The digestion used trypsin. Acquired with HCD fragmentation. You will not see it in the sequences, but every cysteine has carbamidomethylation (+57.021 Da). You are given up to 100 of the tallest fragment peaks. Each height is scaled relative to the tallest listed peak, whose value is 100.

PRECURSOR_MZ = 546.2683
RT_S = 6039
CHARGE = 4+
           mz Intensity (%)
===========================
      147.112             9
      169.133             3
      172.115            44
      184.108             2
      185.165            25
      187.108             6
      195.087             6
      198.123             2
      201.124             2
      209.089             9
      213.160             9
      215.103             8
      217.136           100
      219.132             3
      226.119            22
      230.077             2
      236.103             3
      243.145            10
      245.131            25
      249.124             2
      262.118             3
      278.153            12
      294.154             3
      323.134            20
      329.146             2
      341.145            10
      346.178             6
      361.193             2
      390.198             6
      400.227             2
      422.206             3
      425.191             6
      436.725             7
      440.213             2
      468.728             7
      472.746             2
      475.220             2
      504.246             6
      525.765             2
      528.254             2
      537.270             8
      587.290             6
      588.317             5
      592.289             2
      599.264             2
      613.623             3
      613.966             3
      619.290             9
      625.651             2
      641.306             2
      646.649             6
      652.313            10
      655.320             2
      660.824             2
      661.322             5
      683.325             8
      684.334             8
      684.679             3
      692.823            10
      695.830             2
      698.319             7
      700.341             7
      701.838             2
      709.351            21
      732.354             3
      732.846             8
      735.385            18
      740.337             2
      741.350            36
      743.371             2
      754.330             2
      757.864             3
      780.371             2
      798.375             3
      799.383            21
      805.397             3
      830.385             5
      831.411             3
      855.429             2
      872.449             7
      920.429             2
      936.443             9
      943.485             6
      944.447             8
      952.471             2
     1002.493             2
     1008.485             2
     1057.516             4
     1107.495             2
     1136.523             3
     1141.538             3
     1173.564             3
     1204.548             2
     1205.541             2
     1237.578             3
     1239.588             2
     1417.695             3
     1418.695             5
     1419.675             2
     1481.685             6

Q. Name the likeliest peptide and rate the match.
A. MLVDNKPFTEAHFNLM(ox)MK
Est. probability: 0.90
Other possibilities: MLVDNKPFTEAHFNLMM(ox)K, 0.10
These differ only in where the modification sits.

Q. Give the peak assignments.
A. {"217.136": "a2", "741.350": "y12(2+)", "245.131": "b2", "185.165": "int. LV-CO", "709.351": "y12-CH4SO(2+)", "799.383": "y6", "735.385": "y6-CH4SO", "278.153": "y2", "243.145": "int. NK", "692.823": "y11(2+)", "652.313": "y5", "213.160": "int. LV", "147.112": "y1", "619.290": "y10(2+)", "936.443": "y7", "537.270": "y13(3+)", "684.334": "y17(3+)", "944.447": "b16-NH3(2+)", "683.325": "b12-H2O(2+)", "215.103": "int. VD", "732.846": "y12-NH3(2+)", "468.728": "y7(2+)", "436.725": "y7-CH4SO(2+)", "872.449": "y7-CH4SO", "646.649": "y16(3+)", "943.485": "y8-CH4SO", "587.290": "y10-CH4SO(2+)", "187.108": "int. VD-CO", "425.191": "y3", "504.246": "y8(2+)", "1481.685": "y12", "346.178": "int. PFT", "588.317": "y5-CH4SO", "1418.695": "y12-CH4SO iso1", "1173.564": "y10-CH4SO", "262.118": "int. FN", "1237.578": "y10", "1417.695": "y12-CH4SO", "1136.523": "y9", "613.623": "y15(3+)", "805.397": "y13(2+)", "732.354": "y12-H2O(2+)", "475.220": "int. PFTE", "660.824": "y11-CH4SO(2+)", "249.124": "int. FT", "329.146": "int. VDN", "361.193": "y3-CH4SO", "230.077": "int. DN"}

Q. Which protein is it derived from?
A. Uncharacterized protein (B9G79_15205, A0A1Z3NBF5, Bdellovibrio bacteriovorus), residues 1 to 18.

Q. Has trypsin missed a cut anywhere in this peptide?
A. Missed sites: 0.

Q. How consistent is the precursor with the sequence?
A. theoretical_mz=546.2678; error=+0.9 ppm.